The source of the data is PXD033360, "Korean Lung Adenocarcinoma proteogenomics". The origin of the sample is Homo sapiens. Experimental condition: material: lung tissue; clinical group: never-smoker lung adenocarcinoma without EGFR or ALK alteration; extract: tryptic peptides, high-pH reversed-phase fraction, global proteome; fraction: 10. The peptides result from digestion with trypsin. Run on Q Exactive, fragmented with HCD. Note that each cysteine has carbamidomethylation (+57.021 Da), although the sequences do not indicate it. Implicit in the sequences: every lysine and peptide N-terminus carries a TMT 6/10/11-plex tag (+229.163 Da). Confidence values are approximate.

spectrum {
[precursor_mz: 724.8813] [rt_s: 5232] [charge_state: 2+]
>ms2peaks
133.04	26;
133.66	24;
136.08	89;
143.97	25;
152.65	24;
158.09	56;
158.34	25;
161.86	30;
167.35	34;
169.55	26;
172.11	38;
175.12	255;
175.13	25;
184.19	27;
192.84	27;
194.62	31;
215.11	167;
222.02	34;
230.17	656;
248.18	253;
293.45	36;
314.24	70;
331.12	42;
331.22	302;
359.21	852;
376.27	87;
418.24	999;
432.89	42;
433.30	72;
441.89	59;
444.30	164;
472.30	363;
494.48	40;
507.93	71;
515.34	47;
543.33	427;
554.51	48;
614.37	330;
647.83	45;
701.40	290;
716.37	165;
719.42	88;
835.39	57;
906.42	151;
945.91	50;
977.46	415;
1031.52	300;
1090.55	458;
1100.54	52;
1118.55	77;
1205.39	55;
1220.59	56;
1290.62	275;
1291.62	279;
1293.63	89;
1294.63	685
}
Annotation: 158.09 = y1-NH3 | 175.12 = y1 | 215.11 = y2-NH3 | 230.17 = intact tag | 331.12 = internal SQD | 331.22 = a1 | 359.21 = b1 | 418.24 = y4 | 444.30 = a2 | 472.30 = b2 | 515.34 = a3 | 543.33 = b3 | 614.37 = b4 | 701.40 = b5 | 835.39 = y8 | 906.42 = y9 | 977.46 = y10 | 1031.52 = b8 | 1090.55 = y11 | 1100.54 = b9-H2O | 1118.55 = b9
Leading candidate: Q(deam)IAASSQDSVGR
Match confidence: 99%
PTMs: deamidation on Q1
Calculated monoisotopic mass: 1447.7470 Da
Mass error: +0.7 ppm
Matched intensity: 68%
Backbone bonds with an ion: 8 of 11
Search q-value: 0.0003
Taxon: Homo sapiens
Stretches of unproven order: S6-D8, V10-G11